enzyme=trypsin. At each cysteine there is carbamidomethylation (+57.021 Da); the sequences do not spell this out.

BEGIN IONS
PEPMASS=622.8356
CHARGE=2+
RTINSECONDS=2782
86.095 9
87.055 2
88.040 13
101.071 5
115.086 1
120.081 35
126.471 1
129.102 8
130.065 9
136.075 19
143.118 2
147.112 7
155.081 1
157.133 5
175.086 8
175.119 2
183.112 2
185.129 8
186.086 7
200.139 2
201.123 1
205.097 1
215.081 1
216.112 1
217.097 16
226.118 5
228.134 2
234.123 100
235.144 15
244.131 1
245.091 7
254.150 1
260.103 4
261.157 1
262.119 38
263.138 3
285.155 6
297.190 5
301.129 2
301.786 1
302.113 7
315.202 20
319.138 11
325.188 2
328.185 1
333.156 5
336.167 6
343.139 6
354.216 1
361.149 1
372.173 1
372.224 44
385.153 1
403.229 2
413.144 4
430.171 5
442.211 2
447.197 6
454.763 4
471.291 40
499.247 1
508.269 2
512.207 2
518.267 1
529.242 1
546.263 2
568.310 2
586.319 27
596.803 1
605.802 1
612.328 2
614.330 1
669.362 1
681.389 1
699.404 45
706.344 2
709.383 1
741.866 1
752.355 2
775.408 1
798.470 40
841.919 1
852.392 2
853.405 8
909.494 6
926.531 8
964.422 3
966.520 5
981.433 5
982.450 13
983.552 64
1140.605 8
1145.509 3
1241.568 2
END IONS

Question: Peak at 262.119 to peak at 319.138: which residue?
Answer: Delta = 57.019; match: glycine (G) (residue mass 57.021).

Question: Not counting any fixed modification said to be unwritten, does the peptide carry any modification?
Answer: Nope.

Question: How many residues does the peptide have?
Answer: A total of 12 residues.

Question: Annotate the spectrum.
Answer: y1 +K = 147.112, y3 +PA = 315.202, y4 +G = 372.224, y5 +V = 471.291, y6 +D = 586.319, y7 +I = 699.404, y8 +V = 798.470, y9 +Q = 926.531, y10 +G = 983.552, b2 +NF = 262.119, b3 +G = 319.138, b4 +Q = 447.197, b5 +V = 546.263, y1-H2O = 129.102, y2-H2O = 200.139, y2-NH3 = 201.123, y3-H2O = 297.190, y6-H2O = 568.310, y7-H2O = 681.389, y9-NH3 = 909.494, y9-H2O++ = 454.763, y10-NH3 = 966.520, b2-NH3 = 245.091, b3-H2O = 301.129, b3-NH3 = 302.113, b4-NH3 = 430.171, b5-NH3 = 529.242, a1 = 87.055, a2 = 234.123, internal GP = 155.081, internal GQ = 186.086, internal FG = 205.097, internal GPA = 226.118, internal QV = 228.134, internal VGP = 254.150, internal GQV = 285.155, internal VGPA = 325.188, internal VID = 328.185, internal FGQ = 333.156, imm(L/I) = 86.095, imm(D) = 88.040, imm(Q) = 101.071, imm(F) = 120.081

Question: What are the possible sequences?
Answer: NFGQVIDVGPAK
Probability: 99%
Competing matches: nothing close

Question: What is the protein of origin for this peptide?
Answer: aldehyde dehydrogenase (NAD(+)) (SMACR_06449, A0A8S8ZH80), residues 185 to 196.

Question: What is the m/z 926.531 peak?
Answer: The peak at m/z 926.531 is the ion y9, which here means the last 9 residues (QVIDVGPAK), charge 1+.